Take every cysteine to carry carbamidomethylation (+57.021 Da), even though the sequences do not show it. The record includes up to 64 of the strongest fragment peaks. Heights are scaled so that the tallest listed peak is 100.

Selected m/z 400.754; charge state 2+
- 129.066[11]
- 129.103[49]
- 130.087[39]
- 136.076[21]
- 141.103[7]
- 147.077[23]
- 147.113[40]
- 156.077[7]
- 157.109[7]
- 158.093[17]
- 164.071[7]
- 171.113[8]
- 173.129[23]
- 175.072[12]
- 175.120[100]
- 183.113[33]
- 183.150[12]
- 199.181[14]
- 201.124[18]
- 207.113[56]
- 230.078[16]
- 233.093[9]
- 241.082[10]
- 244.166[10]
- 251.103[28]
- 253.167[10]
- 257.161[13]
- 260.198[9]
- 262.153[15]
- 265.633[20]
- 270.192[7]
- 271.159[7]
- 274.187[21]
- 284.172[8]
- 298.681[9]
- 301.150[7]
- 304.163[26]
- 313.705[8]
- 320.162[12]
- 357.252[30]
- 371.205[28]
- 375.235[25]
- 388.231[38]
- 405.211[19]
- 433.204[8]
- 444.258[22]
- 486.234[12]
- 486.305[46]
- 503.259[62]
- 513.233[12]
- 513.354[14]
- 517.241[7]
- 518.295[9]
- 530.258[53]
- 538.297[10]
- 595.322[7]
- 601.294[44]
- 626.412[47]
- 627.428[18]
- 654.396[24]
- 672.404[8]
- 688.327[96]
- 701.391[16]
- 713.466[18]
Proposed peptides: {"SSLRPIK": "99%"}
Formula: C35H65N11O10 | Calculated mass: 799.4916 Da | Bond coverage: 6 of 6 | Cleavage: one end was not made by the enzyme
Assigned peaks: y1-18 = 129.103, y1-17 = 130.087, a2 = 147.077, y1 = 147.113, b2 = 175.072, y2 = 260.198, b5-18(2+) = 262.153, b5(2+) = 271.159, y3 = 357.252, b4 = 444.258, y4 = 513.354, b6 = 654.396, y6 = 713.466

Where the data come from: Biological source: Homo sapiens. Lens regions homogenized and split into water-soluble, urea-soluble and urea-insoluble fractions; reduced, alkylated, trypsin-digested, STAGE-tip cleaned; nanoLC C18 90-min gradient, Q Exactive Plus, data-dependent HCD MS/MS. Recorded for this sample: material: lens fiber cells; extract: urea-insoluble fraction; lens region: inner nucleus. The enzyme used for digestion was trypsin. Which fragmentation method? HCD.